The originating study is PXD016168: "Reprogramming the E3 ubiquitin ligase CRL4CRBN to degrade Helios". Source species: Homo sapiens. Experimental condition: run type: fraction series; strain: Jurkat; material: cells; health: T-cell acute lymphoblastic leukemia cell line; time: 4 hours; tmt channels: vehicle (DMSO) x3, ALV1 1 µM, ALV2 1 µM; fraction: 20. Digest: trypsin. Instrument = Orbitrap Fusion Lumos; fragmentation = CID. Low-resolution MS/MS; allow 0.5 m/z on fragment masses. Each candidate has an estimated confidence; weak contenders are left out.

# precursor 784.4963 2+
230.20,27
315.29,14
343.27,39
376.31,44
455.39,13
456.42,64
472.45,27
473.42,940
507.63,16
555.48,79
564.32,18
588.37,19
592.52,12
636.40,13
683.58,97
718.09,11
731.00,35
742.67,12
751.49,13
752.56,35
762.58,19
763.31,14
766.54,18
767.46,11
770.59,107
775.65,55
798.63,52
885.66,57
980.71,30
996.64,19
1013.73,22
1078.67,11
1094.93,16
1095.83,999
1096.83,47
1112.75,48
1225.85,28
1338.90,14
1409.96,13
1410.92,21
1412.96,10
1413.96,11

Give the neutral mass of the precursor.
(m/z − 1.00728) × 2 = 1566.978 Da.

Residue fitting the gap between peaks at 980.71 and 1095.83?
For a gap of 115.12, the match is aspartate (D), with residue mass 115.03.

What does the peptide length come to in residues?
It has 10 residues.

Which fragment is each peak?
{"376.31": "y1", "473.42": "y2", "798.63": "y5", "885.66": "y6", "1013.73": "y7", "1112.75": "y8", "1225.85": "y9", "343.27": "b1", "555.48": "b3", "683.58": "b4", "770.59": "b5", "980.71": "b7", "1095.83": "b8", "752.56": "b5-H2O", "775.65": "parent-H2O++", "1096.83": "b8 M+1"}

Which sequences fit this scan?
[+229.1629]-LIVQSPIDPK[+229.1629]
Confidence: 99%

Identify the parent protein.
Thioredoxin-like protein 4B (TXNL4B, Q9NX01), residues 128 to 137.

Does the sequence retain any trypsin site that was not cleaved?
None present.

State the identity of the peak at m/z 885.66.
Assignment for m/z 885.66: y6, i.e. the last 6 residues (SPIDPK), charge 1+.